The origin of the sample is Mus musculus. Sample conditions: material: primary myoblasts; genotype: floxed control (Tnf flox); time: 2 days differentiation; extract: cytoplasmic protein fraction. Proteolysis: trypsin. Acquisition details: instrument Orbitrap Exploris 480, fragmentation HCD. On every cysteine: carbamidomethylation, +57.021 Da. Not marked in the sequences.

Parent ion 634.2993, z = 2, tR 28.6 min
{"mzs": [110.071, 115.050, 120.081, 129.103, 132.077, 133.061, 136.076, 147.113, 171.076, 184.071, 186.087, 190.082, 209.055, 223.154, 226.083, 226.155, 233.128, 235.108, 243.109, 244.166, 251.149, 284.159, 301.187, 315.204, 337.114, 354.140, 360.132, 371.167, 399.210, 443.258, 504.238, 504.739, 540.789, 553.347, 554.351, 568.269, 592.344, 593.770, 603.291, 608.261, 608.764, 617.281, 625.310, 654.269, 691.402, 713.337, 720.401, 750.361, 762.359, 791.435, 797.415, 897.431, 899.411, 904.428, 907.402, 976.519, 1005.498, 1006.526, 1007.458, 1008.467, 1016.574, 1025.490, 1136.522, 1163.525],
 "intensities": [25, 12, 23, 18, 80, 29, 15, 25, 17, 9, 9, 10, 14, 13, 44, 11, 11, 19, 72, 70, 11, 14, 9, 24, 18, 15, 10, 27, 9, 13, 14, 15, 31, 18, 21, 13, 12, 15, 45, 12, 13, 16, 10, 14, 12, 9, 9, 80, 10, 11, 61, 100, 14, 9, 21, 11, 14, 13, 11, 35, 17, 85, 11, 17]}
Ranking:
#1 NQQFFCQAPK (99%)
Elemental formula: C56H82N16O16S
Error: +2.0 ppm
Backbone bonds with an ion: 8 of 9
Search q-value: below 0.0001
From protein: Signal transducer and activator of transcription 2 (Stat2, Q9WVL2)
Location: 480-489
Taxon: Mus musculus
Precursor neutral mass: 1266.584 Da
Order not fixed by the main ion series: N1-Q2
Annotation:
imm(F) 120.081
y1-H2O 129.103
y1 147.113
b2-NH3 226.083
y2-H2O 226.155
b2 243.109
y2 244.166
y3 315.204
b3-NH3 354.140
internal CQA 360.132
b3 371.167
y4 443.258
y8-NH3++ 504.739
y5 603.291
y6 750.361
y7 897.431
y8-NH3 1008.467
y8 1025.490
y9-NH3 1136.522